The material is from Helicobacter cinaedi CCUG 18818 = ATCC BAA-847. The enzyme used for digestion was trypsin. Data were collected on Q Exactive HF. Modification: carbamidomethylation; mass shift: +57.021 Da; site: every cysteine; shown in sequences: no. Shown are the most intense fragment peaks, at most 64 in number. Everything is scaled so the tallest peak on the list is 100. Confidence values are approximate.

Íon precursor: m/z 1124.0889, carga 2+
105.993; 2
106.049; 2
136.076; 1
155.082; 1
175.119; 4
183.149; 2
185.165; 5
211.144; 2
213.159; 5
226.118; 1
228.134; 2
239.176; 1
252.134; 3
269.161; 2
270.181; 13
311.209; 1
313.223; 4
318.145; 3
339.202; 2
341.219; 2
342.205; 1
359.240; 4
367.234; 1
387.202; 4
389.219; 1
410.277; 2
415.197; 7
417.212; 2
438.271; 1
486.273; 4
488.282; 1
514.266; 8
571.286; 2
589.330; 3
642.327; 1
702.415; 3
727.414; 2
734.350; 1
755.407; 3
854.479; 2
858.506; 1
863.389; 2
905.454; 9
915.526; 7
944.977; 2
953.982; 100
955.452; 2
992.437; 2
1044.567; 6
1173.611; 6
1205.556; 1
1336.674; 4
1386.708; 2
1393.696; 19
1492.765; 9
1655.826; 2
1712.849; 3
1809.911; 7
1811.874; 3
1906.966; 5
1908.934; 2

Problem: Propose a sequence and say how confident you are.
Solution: LVGAPPGYVGYEEGGVLTEAIR (0.99)

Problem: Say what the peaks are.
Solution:
136.076,imm. Y
155.082,PG internal
175.119,y1
185.165,a2
213.159,b2
226.118,GAP internal
228.134,VGA internal
252.134,PPG internal
270.181,b3
313.223,a4
318.145,PGY internal
341.219,b4
359.240,y3
410.277,a5
415.197,PPGY internal
417.212,PGYV internal
438.271,b5
488.282,y4
514.266,PPGYV internal
571.286,PPGYVG internal
589.330,y5
702.415,y6
727.414,a8
755.407,b8
854.479,b9
858.506,y8
905.454,y17^2+
915.526,y9
944.977,y18-H2O^2+
953.982,y18^2+
1044.567,y10
1173.611,y11
1336.674,y12
1393.696,y13
1492.765,y14
1655.826,y15
1712.849,y16
1809.911,y17
1906.966,y18

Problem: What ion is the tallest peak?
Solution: That peak, m/z 953.982, is y18^2+: the last 18 residues (PPGYVGYEEGGVLTEAIR), charge 2+.

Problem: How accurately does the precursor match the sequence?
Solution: Calculated m/z 1124.0864 implies an error of +2.2 ppm.

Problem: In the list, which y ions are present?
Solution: y1, y3, y4, y5, y6, y8, y9, y10, y11, y12, y13, y14, y15, y16, y17 and y18.